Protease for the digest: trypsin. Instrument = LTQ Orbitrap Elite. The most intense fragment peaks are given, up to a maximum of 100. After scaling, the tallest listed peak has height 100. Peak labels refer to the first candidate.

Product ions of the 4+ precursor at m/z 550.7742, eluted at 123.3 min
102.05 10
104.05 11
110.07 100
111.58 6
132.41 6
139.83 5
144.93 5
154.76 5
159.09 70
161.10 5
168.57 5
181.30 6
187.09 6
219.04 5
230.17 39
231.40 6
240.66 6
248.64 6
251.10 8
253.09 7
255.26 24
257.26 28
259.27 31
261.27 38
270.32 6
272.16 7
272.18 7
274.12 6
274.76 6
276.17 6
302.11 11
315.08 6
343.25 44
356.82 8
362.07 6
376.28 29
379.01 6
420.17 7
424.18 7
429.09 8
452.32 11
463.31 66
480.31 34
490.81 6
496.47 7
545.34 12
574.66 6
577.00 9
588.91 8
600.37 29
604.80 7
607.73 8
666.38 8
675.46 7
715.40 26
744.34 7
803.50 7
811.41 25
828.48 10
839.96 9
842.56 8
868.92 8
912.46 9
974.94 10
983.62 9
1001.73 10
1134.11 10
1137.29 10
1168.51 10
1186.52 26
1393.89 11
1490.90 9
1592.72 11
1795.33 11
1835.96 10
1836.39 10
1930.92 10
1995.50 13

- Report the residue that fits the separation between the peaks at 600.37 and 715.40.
  The residue mass of aspartate (D) is 115.03, which matches the gap of 115.03.

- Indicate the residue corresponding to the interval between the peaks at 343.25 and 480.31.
  Taking the difference yields 137.06, in agreement with histidine (H), residue mass 137.06.

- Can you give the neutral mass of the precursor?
  The value is 2199.068 Da, the product of (m/z − 1.00728) and 4.

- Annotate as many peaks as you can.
  376.28  y1+ +K(+229.16)
463.31  y2+ +S
600.37  y3+ +H
715.40  y4+ +D
828.48  y5+ +L
343.25  b1+ +(+229.16)-L
480.31  b2+ +H
240.66  b2++
811.41  b5+ +TDD
1186.52  b8+ +EMD
744.34  y10-NH3++
1168.51  b8-H2O+
452.32  a2+
253.09  int. DH
274.12  int. DW-CO
302.11  int. DW
102.05  imm E
104.05  imm M
110.07  imm H
159.09  imm W
230.17  intact tag

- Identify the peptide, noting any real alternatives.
  (+229.16)-LHTDDEMDWLDHSK(+229.16) (0.99)

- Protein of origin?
  Talin (MGAL_10B081162, A0A8B6F0P5), residues 168 to 181.

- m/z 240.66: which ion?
  The ion b2++ accounts for m/z 240.66: the first 2 residues (LH), charge 2+.

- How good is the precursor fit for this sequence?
  Computed m/z 550.7741, giving +0.2 ppm error.